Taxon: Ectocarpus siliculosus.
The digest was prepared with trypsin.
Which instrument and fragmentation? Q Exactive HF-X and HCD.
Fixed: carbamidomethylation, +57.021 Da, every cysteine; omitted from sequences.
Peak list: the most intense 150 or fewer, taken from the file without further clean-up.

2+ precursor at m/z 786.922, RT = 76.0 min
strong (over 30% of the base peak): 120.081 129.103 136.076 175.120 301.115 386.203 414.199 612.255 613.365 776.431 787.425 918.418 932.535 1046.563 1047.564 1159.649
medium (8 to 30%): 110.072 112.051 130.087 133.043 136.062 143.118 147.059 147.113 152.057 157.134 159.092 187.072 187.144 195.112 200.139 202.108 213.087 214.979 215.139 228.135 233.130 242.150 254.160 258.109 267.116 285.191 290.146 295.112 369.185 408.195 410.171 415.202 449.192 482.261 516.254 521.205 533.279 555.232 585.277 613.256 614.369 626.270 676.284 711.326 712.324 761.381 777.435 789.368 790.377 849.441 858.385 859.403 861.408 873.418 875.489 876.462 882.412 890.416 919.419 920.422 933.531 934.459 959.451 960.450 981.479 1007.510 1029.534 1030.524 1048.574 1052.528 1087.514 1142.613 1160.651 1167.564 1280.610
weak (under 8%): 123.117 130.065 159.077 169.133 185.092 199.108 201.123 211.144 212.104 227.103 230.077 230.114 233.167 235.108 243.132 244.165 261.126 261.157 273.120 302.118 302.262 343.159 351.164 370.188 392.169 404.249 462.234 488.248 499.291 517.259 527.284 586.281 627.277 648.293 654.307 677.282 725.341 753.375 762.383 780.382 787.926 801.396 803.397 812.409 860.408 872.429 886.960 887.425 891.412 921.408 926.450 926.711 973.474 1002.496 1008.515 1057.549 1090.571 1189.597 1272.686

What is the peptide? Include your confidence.
ADNLINGVYPIIDR (confidence 99%)

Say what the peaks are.
y1 +R 175.120, y2 +D 290.146, y5 +PII 613.365, y6 +Y 776.431, y7 +V 875.489, y9 +NG 1046.563, y10 +I 1159.649, b2 +AD 187.072, b3 +N 301.115, b4 +L 414.199, b5 +I 527.284, y3-NH3 386.203, y4-NH3 499.291, y9-NH3 1029.534, y10-NH3 1142.613, b8-NH3 780.382, a2 159.077, a3 273.120, internal DNL 343.159, Y immonium 136.076, b3 M+1 302.118, b4 M+1 415.202, y5 M+1 614.369, y6 M+1 777.435, y9 M+1 1047.564, y9 M+2 1048.574, y10 M+1 1160.651

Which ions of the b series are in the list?
b2, b3, b4 and b5.

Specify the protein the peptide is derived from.
Uncharacterized protein (Esi_0012_0107, D8LDI8), residues 82 to 95.

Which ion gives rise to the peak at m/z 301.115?
The ion b3 gives the peak at m/z 301.115; it corresponds to the first 3 residues (ADN), charge 1+.

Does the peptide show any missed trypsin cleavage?
No missed sites.